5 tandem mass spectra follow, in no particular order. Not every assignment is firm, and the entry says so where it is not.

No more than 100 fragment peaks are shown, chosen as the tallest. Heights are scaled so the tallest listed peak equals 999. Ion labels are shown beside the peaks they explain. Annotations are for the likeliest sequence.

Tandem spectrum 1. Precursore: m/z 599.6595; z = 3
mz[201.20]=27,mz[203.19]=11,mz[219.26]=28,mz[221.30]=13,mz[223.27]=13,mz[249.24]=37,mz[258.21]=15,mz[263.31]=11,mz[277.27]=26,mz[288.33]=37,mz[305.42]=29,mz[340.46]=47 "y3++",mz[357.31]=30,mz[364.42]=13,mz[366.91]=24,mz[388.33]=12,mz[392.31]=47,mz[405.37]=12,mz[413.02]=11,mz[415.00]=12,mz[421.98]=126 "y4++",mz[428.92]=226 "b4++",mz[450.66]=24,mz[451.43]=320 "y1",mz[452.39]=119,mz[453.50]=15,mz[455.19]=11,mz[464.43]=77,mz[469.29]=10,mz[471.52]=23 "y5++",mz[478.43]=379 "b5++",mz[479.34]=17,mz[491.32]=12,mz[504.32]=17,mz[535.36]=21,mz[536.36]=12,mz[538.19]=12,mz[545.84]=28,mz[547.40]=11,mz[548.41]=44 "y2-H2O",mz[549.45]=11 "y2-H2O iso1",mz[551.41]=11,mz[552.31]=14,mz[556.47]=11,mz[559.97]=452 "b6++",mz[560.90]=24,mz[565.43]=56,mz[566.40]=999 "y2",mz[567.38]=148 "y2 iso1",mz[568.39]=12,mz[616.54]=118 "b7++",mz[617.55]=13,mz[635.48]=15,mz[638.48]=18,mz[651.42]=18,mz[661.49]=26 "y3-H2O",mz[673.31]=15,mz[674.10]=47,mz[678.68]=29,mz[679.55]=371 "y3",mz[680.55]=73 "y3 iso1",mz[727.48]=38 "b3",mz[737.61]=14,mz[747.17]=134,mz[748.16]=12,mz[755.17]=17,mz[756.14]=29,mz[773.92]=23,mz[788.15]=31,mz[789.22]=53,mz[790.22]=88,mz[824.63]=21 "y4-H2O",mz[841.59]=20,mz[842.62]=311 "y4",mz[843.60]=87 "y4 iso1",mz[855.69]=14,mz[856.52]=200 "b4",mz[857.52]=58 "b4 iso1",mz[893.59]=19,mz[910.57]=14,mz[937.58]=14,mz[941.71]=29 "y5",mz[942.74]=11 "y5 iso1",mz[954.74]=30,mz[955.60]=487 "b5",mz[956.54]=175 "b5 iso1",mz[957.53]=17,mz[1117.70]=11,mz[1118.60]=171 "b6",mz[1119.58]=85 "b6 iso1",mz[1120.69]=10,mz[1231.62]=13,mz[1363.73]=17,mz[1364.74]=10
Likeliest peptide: (itraq8)-FM(ox)QEVYLDK(itraq8)
How sure: 0.99
Modifications: an iTRAQ 8-plex tag on the N-terminus, oxidation on M2 and an iTRAQ 8-plex tag on K9
Measured neutral mass: 1795.957 Da

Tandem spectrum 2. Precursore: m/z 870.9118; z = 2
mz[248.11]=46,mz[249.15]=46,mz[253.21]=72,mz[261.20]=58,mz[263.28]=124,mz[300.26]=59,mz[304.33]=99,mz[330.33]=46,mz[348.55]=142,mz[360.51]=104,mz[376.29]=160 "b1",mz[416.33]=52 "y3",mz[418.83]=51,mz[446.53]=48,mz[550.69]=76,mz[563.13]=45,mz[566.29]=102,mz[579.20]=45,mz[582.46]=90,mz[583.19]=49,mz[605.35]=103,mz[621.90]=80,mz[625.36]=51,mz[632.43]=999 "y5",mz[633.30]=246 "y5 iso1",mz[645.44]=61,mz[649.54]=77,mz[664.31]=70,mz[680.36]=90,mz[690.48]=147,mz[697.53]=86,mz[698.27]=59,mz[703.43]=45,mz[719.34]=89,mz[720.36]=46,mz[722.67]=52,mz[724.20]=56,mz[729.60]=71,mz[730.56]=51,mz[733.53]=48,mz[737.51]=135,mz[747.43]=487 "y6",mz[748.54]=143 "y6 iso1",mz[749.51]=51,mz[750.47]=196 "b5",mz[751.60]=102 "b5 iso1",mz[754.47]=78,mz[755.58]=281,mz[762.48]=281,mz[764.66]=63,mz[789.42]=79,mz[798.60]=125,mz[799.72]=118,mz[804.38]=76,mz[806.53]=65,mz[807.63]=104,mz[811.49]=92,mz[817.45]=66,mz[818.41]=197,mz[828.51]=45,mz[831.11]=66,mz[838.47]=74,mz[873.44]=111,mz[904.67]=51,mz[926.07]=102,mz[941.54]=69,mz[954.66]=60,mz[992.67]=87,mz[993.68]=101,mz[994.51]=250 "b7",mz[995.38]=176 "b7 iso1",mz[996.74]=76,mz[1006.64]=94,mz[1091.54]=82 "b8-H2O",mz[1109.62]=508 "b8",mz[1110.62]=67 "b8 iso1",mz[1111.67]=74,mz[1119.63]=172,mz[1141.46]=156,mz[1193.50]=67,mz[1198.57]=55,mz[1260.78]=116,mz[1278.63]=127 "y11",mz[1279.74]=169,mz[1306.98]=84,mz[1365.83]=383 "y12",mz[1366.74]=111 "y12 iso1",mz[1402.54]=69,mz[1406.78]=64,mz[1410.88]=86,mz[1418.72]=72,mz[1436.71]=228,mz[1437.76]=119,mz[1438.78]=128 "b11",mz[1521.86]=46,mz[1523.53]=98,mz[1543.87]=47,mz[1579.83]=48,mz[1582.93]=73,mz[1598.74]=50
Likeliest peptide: (itraq8)-ASGTEEDDSELQR
How sure: 0.99
Modifications: an iTRAQ 8-plex tag on the N-terminus
Source protein: Nuclear cap-binding protein subunit 3 (Ncbp3, D3ZXL5)
Measured neutral mass: 1739.809 Da

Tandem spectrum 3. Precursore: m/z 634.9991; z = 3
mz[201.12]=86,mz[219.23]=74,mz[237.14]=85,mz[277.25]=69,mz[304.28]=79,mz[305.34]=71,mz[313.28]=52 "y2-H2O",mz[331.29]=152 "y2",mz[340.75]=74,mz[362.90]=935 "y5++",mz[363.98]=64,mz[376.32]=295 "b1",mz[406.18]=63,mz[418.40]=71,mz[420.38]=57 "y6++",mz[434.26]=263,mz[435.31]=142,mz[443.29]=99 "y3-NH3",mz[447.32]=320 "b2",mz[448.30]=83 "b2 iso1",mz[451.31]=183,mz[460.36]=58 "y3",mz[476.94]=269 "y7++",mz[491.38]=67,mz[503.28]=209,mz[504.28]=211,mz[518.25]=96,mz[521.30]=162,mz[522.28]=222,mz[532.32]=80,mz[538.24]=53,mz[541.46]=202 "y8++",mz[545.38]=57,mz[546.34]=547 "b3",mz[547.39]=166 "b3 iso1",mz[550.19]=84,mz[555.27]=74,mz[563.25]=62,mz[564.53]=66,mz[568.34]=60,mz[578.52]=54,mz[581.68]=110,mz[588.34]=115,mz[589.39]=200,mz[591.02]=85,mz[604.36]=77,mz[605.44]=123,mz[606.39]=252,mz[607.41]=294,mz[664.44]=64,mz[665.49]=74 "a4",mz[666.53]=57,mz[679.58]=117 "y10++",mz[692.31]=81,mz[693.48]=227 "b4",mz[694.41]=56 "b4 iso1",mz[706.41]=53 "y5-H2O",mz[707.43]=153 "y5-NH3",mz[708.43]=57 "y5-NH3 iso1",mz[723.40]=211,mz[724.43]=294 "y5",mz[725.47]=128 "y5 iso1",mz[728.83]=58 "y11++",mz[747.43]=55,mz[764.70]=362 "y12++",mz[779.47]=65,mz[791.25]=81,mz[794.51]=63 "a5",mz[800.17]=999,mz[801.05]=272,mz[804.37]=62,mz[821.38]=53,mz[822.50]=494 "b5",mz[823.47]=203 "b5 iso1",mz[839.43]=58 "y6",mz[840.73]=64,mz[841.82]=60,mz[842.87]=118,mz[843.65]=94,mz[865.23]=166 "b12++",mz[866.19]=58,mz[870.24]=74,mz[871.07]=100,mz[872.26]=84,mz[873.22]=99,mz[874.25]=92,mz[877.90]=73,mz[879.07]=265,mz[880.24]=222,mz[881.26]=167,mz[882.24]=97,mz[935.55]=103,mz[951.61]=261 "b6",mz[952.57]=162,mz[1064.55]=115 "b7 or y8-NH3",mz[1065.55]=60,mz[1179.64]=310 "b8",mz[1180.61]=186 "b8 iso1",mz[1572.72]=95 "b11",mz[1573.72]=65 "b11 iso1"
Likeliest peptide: (itraq8)-AAVFEEIDTYERR
How sure: 0.99
Modifications: an iTRAQ 8-plex tag on the N-terminus
Source protein: Enhancer of mRNA-decapping protein 3 (Edc3, F1M7Z1)
Measured neutral mass: 1901.975 Da

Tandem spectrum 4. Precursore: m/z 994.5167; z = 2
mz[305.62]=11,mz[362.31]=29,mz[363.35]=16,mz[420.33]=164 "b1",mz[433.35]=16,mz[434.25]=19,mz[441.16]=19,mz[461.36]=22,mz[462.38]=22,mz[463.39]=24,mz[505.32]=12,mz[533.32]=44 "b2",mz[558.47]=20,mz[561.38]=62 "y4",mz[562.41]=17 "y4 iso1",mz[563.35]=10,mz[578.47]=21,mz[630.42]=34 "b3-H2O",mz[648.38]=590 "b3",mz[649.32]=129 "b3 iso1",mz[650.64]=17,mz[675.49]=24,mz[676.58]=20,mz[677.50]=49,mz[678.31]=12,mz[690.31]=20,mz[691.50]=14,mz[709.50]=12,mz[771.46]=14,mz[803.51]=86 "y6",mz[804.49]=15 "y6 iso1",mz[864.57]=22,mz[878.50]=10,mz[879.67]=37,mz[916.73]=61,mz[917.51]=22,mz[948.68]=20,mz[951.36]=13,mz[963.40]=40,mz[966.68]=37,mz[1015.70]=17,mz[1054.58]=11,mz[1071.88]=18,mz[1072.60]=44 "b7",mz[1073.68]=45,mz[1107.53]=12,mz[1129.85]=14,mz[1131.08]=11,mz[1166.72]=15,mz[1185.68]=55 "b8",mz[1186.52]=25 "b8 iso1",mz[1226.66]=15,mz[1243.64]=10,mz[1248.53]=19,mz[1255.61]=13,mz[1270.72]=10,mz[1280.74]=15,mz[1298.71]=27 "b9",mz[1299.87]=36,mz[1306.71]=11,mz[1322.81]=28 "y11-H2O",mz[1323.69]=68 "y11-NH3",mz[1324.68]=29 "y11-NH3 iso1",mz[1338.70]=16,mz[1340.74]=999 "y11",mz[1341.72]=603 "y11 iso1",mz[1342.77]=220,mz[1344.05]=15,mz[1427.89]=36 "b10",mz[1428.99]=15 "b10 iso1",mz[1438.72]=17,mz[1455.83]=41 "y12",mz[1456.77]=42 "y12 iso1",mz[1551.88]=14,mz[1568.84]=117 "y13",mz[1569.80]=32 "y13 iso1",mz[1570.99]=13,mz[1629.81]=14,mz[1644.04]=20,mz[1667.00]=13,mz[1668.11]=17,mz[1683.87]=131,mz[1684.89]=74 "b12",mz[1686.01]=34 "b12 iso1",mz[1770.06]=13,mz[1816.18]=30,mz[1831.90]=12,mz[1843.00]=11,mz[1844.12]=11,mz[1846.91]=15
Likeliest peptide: (itraq8)-DLDPNNVIIEQEER
How sure: 0.99
Modifications: an iTRAQ 8-plex tag on the N-terminus
Source protein: Zinc finger CCHC domain-containing protein 17 (Zcchc17, A6ISP0)
Measured neutral mass: 1987.019 Da

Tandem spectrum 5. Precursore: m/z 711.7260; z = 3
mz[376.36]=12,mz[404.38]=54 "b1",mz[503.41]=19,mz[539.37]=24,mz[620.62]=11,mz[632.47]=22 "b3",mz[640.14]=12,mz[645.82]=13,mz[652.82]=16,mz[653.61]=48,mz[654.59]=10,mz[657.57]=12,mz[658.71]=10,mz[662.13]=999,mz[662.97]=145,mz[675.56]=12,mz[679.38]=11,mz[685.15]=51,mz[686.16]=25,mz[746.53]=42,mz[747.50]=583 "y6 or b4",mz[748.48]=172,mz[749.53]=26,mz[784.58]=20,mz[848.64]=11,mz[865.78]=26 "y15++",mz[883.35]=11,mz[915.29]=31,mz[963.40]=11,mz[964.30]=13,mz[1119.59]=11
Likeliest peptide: (itraq8)-VVEDPGIRDTM(ox)LQALR
How sure: 0.60
Measured neutral mass: 2132.156 Da

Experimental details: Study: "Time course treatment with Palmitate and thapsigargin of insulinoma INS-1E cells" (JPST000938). The sample was prepared from Rattus rattus. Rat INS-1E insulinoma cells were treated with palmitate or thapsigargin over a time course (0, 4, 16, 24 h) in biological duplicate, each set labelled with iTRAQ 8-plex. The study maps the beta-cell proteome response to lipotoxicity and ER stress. The digesting enzyme was trypsin. Spectra were recorded on LTQ Orbitrap Velos using CID fragmentation. Fragment m/z values are accurate only to about 0.5.